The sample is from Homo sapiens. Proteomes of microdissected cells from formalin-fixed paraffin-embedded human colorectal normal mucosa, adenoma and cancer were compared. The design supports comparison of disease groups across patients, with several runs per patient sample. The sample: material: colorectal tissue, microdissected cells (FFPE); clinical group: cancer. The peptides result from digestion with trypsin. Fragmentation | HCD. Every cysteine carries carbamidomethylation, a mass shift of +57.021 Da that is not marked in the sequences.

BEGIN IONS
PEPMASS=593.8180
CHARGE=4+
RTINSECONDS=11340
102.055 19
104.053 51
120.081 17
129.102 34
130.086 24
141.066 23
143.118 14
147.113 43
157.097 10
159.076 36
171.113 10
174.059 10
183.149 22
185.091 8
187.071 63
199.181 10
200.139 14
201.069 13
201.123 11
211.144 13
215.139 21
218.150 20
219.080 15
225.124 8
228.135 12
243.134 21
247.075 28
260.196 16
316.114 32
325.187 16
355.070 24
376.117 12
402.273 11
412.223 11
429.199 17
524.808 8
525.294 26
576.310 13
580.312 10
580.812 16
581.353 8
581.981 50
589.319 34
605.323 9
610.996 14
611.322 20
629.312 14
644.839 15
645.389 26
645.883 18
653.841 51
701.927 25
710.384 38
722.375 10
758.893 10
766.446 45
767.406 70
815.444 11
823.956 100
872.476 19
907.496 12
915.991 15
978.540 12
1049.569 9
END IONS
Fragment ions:
147.113,y1 +K
218.150,y2 +A
402.273,y4 +AL
907.496,y8
978.540,y9 +A
1049.569,y10 +A
525.294,y10²⁺
589.319,y11²⁺ +Q
653.841,y12²⁺ +E
710.384,y13²⁺ +L
767.406,y14²⁺ +N
823.956,y15²⁺ +L
872.476,y16²⁺ +P
581.981,y16³⁺
915.991,y17²⁺ +S
610.996,y17³⁺
187.071,b2 +GE
316.114,b3 +E
429.199,b4 +L
629.312,b6 +LS
129.102,y1-H2O
130.086,y1-NH3
200.139,y2-H2O
201.123,y2-NH3
580.312,y11-H2O²⁺
580.812,y11-NH3²⁺
644.839,y12-H2O²⁺
758.893,y14-NH3²⁺
159.076,a2
157.097,internal-SP-CO
183.149,internal-PL-CO
185.091,internal-SP
211.144,internal-PL
215.139,internal-EL-CO
225.124,internal-EL-H2O
228.135,internal-LN
243.134,internal-EL
325.187,internal-PLN
102.055,immonium E
Ranking:
1. GEELLSPLNLEQAAYARDALAK: very strong
Modifications: none
Formula: C104H170N28O35
Calculated mass: 2371.2383 Da
Error: +1.9 ppm
Matched intensity: 69%
Bond coverage: 16 of 21
Protein: Unconventional myosin-Ic (MYO1C, O00159)
Position in protein: 362-383
Organism: Homo sapiens
Order not shown by the fragments: G1-E2, Y15-D18, A19-L20